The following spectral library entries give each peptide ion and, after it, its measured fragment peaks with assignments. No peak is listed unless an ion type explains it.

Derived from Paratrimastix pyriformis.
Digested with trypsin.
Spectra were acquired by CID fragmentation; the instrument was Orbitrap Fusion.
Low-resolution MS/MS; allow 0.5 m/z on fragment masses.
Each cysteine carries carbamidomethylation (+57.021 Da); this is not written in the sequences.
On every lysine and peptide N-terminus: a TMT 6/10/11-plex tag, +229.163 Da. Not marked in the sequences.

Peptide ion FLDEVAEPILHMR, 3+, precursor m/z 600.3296
306.23/5 [y2]
383.94/76 [y6++]
417.26/22 [b5++]
439.45/26 [y7-H2O++]
443.32/16 [y3]
444.30/3 [y3 iso1]
448.51/3 [y7++]
452.93/24 [b6++]
483.74/9 [y8++]
490.37/3 [b2]
517.49/3 [b7++]
533.46/9 [y9++]
556.28/20 [y4]
557.28/7 [y4 iso1]
588.96/4 [y10-H2O++]
594.40/2 [precursor-H2O+++]
605.33/4 [b3]
606.31/2 [b3 iso1]
622.57/2 [b9++]
669.31/8 [y5]
670.40/4 [y5 iso1]
734.40/46 [b4]
735.45/17 [b4 iso1]
747.69/8 [b11++]
766.50/100 [y6]
767.70/38 [y6 iso1]
833.48/42 [b5]
834.61/25 [b5 iso1]
895.51/12 [y7]
904.56/24 [b6]
905.65/13 [b6 iso1]
966.57/9 [y8]
967.73/6 [y8 iso1]
1033.67/28 [b7]
1034.61/19 [b7 iso1]
Estimated probability: 99%

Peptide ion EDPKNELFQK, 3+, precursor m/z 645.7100
376.32/7 [y1]
377.24/1 [y1 iso1]
474.24/46 [b2]
475.22/6 [b2 iso1]
521.88/4 [b5++]
586.49/16 [b6++]
651.40/2 [y3]
716.36/5 [b8++]
731.56/100 [y8++]
764.37/5 [y4]
1007.64/1 [y6]
Estimated probability: 99%

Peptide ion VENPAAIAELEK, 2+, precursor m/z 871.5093
301.39/8 [a1]
329.33/16 [b1]
376.32/29 [y1]
430.28/5 [a2]
458.33/40 [b2]
459.43/3 [b2 iso1]
505.41/21 [y2]
544.38/15 [a3]
555.31/6 [b3-NH3]
572.26/61 [b3]
573.26/8 [b3 iso1]
618.41/32 [y3]
669.35/8 [b4]
723.38/4 [b5-NH3]
740.43/26 [b5]
747.43/19 [y4]
811.51/50 [b6]
818.58/63 [y5]
862.77/39 [precursor-H2O++]
896.61/5 [a7]
924.53/41 [b7]
931.68/32 [y6]
995.57/18 [b8]
1002.82/26 [y7]
1073.76/11 [y8]
1124.73/29 [b9]
1125.74/4 [b9 iso1]
1170.86/100 [y9]
1237.96/17 [b10]
1285.07/42 [y10]
1366.87/29 [b11]
1367.98/3 [b11 iso1]
1413.98/28 [y11]
1414.96/5 [y11 iso1]
Estimated probability: 99%

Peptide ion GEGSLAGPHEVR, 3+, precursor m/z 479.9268
175.18/12 [y1]
270.86/48 [y4++]
274.26/55 [y2]
319.34/69 [y5++]
347.91/77 [y6++]
372.82/14 [b6++]
383.31/65 [y7++]
401.23/4 [b7++]
403.26/29 [y3]
404.30/6 [y3 iso1]
416.20/7 [b2]
439.97/12 [y8++]
473.15/5 [b3]
473.97/39 [precursor-H2O+++]
509.49/9 [b9-H2O++]
518.44/27 [b9++]
540.31/29 [y4]
541.31/7 [y4 iso1]
542.25/26 [b4-H2O]
543.25/6 [b4-H2O iso1]
560.28/72 [b4]
561.29/12 [b4 iso1]
582.93/100 [b10++]
632.35/14 [b11++]
637.34/55 [y5]
638.34/13 [y5 iso1]
655.31/8 [b5-H2O]
673.33/85 [b5]
674.40/17 [b5 iso1]
694.37/80 [y6]
695.37/16 [y6 iso1]
744.47/44 [b6]
745.59/9 [b6 iso1]
765.42/31 [y7]
766.44/9 [y7 iso1]
801.38/36 [b7]
802.52/10 [b7 iso1]
Estimated probability: 99%